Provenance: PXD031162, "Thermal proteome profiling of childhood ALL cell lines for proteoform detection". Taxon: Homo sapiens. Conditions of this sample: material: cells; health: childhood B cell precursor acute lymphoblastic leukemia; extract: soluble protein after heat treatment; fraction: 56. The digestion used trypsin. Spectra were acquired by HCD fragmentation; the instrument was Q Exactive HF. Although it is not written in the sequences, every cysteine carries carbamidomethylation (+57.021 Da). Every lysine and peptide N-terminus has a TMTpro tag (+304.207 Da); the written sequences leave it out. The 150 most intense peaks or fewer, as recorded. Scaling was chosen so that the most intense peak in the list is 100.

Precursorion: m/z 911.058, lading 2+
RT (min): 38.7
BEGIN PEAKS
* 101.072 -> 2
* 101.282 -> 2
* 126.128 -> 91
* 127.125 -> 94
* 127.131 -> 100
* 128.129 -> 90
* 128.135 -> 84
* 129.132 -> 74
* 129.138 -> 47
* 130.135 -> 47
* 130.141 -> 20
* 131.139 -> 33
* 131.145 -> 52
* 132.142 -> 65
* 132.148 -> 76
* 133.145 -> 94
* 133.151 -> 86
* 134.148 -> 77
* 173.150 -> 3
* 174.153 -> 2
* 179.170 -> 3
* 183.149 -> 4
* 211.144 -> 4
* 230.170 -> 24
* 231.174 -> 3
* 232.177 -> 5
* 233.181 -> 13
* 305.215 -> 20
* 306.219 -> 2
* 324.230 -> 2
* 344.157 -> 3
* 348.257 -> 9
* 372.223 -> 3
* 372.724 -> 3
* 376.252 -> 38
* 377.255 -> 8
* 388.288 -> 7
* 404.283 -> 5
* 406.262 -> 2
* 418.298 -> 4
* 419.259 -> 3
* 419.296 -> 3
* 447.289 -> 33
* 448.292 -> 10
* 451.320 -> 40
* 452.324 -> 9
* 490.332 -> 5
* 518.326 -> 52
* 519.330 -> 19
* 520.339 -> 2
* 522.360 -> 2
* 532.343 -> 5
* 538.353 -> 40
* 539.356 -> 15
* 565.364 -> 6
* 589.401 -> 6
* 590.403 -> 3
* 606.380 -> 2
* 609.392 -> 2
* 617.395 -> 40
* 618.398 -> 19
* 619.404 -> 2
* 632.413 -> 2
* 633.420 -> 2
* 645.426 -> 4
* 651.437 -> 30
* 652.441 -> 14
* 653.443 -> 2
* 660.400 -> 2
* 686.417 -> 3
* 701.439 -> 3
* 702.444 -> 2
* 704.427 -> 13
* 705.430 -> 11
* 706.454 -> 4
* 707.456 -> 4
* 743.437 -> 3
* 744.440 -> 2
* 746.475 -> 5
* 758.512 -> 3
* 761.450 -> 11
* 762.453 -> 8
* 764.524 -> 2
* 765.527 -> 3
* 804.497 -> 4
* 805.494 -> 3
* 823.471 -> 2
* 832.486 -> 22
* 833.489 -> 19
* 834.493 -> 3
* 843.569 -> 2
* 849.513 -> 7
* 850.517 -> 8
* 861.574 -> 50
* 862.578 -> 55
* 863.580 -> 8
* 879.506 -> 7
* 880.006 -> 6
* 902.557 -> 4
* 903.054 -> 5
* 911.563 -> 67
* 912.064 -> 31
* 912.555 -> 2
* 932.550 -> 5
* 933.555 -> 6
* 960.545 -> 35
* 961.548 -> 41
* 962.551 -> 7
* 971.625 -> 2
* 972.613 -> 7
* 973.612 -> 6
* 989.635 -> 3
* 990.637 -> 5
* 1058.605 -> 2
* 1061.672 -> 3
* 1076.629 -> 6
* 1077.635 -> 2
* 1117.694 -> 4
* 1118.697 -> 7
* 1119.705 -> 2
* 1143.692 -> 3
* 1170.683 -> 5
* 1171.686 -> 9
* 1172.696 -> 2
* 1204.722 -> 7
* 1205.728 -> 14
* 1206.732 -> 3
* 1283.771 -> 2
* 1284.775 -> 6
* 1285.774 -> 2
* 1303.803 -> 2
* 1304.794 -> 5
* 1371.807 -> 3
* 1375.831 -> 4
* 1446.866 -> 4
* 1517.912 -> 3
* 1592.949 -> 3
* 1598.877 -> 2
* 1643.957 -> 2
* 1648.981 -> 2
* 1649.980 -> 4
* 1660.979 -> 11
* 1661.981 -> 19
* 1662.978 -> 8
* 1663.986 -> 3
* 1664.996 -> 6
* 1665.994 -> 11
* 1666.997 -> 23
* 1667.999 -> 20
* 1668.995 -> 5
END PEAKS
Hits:
1) AAAVSGAQPILSK (99%)
Modified residues: only the fixed ones
Formula: C69[13C]14H143N17[15N]4O23
Monoisotopic mass: 1820.1017 Da
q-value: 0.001
Organism: Homo sapiens
Peak assignments:
y1+	451.320
y2+	538.353
y3+	651.437
y4+	764.524
y5+	861.574
y6+	989.635
y8+	1117.694
y9+	1204.722
y10+	1303.803
b1+	376.252
b2+	447.289
b3+	518.326
b4+	617.395
b5+	704.427
b6+	761.450
b7+	832.486
b8+	960.545
b10+	1170.683
b11+	1283.771
y2-H2O+	520.339
y5-H2O+	843.569
y6-H2O+	971.625
y6-NH3+	972.613
b5-H2O+	686.417
b6-H2O+	743.437
a1+	348.257
a2+	419.296
a3+	490.332
a4+	589.401
a8+	932.550
internal PI-CO	183.149
internal PI	211.144
internal PIL	324.230
internal SGAQ	344.157
Q immonium	101.072
whole tag	305.215
reporter ion	126.128
reporter ion	127.125
reporter ion	127.131
reporter ion	128.129
reporter ion	128.135
reporter ion	129.132
reporter ion	129.138
reporter ion	130.135
reporter ion	130.141
reporter ion	131.139
reporter ion	131.145
reporter ion	132.142
reporter ion	132.148
reporter ion	133.145
reporter ion	133.151
reporter ion	134.148
whole tag M+1	306.219
b1+ M+1	377.255
b2+ M+1	448.292
y1+ M+1	452.324
b3+ M+1	519.330
y2+ M+1	539.356
a4+ M+1	590.403
b4+ M+1	618.398
b4+ M+2	619.404
y3+ M+1	652.441
y3+ M+2	653.443
b5+ M+1	705.430
b6-H2O+ M+1	744.440
b6+ M+1	762.453
b7+ M+1	833.489
b7+ M+2	834.493
y5+ M+1	862.578
y5+ M+2	863.580
a8+ M+1	933.555
b8+ M+1	961.548
b8+ M+2	962.551
y6-NH3+ M+1	973.612